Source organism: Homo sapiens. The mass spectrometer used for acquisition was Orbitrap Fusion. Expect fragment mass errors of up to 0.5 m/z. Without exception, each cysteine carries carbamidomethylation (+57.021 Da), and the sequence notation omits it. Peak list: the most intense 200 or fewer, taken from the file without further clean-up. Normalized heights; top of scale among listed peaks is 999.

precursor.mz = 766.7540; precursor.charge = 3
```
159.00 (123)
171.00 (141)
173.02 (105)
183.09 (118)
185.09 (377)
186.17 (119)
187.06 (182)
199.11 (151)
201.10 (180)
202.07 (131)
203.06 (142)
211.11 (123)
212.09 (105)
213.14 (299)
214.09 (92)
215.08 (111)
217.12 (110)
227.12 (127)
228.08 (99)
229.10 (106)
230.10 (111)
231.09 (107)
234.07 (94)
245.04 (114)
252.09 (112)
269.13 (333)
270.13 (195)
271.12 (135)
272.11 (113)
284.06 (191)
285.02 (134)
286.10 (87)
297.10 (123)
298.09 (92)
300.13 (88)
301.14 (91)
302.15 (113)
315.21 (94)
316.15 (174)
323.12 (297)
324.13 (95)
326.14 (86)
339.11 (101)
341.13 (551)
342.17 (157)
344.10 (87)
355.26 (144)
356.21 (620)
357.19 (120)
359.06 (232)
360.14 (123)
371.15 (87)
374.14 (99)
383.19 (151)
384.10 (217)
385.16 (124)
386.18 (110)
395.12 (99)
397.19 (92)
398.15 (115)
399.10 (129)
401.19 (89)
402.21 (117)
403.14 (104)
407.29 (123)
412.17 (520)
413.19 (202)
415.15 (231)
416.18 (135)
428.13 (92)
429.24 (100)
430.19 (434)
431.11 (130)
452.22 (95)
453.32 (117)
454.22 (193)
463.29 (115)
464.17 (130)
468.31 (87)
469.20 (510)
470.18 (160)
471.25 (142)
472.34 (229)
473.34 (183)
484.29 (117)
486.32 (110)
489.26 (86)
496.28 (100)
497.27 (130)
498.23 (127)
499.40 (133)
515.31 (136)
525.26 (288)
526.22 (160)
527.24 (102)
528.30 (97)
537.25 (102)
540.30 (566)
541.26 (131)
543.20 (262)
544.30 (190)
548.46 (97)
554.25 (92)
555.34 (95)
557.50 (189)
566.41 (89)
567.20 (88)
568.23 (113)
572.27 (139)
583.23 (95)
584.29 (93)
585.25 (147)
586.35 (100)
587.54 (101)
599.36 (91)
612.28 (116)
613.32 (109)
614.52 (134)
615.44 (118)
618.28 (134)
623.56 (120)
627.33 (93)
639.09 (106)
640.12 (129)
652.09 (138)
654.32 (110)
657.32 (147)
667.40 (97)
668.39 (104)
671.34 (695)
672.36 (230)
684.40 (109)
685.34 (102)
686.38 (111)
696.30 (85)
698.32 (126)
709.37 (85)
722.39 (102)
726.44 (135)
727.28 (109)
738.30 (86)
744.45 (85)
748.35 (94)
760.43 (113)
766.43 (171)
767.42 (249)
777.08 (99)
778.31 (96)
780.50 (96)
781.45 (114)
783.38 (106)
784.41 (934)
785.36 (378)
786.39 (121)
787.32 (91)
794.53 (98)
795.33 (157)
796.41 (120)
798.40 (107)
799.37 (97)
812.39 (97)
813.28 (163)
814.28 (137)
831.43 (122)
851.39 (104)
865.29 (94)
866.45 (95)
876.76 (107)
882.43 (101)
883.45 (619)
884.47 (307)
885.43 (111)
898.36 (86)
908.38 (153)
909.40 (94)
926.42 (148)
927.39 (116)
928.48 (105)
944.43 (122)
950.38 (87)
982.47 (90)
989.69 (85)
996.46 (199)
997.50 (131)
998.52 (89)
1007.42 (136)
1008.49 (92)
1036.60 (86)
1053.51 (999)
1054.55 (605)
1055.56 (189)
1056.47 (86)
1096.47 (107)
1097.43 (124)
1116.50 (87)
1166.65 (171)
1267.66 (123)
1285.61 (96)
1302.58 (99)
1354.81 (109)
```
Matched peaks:
269.13	y2
356.21	y3
469.20	y4
540.30	y5
671.34	y6
784.41	y7
883.45	y8
996.46	y9
1053.51	y10
1166.65	y11
1267.66	y12
1354.81	y13
359.06	b3
430.19	b4
543.20	b5
657.32	b6
831.43	b8
944.43	b9
1302.58	b13
341.13	b3-H2O
412.17	b4-H2O
525.26	b5-H2O
203.06	a2
357.19	y3 isotope
413.19	b4-H2O isotope
431.11	b4 isotope
470.18	y4 isotope
541.26	y5 isotope
672.36	y6 isotope
785.36	y7 isotope
884.47	y8 isotope
997.50	y9 isotope
1054.55	y10 isotope
Peptide call: ETQAINSSLSTLGLVIMALSNK(+8)
Match confidence: near certain
Runners-up: none found
Modified residues: a heavy SILAC label on K22
Formula: C92[13C]6H172N24[15N]2O34S
Share of listed intensity explained: 36%
Bond coverage: 17 of 21
Protein match: Kinesin-like protein KIFC1 (KIFC1, Q9BW19)
Protein positions: 588-609
Precursor neutral mass: 2297.240 Da
Stretches of unproven order: E1-Q3, N21-K22